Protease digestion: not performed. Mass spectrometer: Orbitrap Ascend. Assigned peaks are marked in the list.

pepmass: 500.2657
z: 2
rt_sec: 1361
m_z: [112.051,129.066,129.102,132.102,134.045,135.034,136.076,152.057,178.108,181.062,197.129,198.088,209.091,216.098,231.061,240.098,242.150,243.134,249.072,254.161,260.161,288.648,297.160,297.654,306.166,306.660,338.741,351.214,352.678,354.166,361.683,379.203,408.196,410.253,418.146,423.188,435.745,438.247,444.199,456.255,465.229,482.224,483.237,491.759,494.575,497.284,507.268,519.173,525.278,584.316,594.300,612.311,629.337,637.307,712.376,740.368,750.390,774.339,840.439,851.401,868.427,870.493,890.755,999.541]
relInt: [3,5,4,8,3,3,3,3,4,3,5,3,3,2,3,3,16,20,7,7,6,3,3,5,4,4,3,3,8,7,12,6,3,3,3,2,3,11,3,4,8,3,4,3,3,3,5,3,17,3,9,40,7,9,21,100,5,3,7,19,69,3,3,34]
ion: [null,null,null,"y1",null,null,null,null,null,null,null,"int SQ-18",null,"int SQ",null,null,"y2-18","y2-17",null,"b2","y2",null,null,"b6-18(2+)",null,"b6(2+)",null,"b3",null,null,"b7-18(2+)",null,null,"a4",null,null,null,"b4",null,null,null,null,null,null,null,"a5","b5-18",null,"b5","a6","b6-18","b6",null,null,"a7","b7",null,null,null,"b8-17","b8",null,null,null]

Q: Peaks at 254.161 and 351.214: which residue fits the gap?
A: That is a gap of 97.053, so it matches proline (P) (residue mass 97.053).

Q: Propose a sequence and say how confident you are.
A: RPPSSSQQL
Estimated confidence: firm

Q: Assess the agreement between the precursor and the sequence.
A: Calculated m/z: 500.2645; error: +2.3 ppm.

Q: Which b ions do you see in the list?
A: b2, b3, b4, b5, b6, b7 and b8.

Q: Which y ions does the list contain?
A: y1 and y2.

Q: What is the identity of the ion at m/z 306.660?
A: m/z 306.660, ion b6(2+), the first 6 residues (RPPSSS), charge 2+.